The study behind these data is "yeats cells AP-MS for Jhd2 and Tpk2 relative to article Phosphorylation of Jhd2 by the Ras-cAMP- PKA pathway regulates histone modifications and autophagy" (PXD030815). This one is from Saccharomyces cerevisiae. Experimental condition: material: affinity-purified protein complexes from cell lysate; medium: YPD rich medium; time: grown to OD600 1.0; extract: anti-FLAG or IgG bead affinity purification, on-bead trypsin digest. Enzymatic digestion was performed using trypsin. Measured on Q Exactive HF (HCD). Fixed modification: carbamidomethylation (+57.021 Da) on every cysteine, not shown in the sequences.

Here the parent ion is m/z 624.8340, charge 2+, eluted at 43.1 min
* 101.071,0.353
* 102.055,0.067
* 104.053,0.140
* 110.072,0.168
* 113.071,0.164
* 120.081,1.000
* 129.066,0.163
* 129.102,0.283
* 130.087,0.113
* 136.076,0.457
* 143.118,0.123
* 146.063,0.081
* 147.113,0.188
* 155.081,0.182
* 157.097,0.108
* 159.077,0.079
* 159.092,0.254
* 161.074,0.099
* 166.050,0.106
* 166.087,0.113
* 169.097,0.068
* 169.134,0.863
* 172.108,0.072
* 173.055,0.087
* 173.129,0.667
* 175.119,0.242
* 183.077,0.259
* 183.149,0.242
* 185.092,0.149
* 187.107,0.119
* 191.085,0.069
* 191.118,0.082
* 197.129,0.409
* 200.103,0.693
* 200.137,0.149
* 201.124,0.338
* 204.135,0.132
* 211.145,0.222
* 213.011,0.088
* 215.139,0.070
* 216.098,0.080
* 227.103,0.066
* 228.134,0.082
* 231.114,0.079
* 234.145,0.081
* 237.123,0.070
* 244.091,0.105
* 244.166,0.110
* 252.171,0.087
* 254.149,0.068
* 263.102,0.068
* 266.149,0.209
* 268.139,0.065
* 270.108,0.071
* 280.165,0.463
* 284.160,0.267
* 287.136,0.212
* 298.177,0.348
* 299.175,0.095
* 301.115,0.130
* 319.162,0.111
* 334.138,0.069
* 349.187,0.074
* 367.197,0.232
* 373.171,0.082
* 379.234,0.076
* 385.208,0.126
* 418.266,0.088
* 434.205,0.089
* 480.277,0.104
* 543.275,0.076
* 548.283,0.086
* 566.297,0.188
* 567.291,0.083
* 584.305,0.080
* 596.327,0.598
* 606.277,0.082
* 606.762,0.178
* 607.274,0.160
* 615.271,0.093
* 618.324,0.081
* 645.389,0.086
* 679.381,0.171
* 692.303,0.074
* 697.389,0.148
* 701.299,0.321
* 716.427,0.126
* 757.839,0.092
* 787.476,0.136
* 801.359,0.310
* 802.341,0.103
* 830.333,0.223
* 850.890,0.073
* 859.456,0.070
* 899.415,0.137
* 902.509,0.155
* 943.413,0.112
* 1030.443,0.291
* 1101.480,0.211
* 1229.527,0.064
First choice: AGAFDAAVQALSK
How sure: 0.95
Mods: none
Chemical formula: C55H89N15O18
Precursor mass error: +2.0 ppm
Explained intensity: 19%
Taxon: Saccharomyces cerevisiae
Precursor neutral mass: 1247.653 Da
Peptide ends: one end was not made by the enzyme
Assigned peaks: 101.071 is a2, 120.081 is Imm-F, 129.066 is b2, 129.102 is y1-H2O, 130.087 is y1-NH3, 147.113 is y1, 172.108 is a3, 200.103 is b3, 234.145 is y2, 418.266 is y4, 645.389 is y6, 716.427 is y7, 787.476 is y8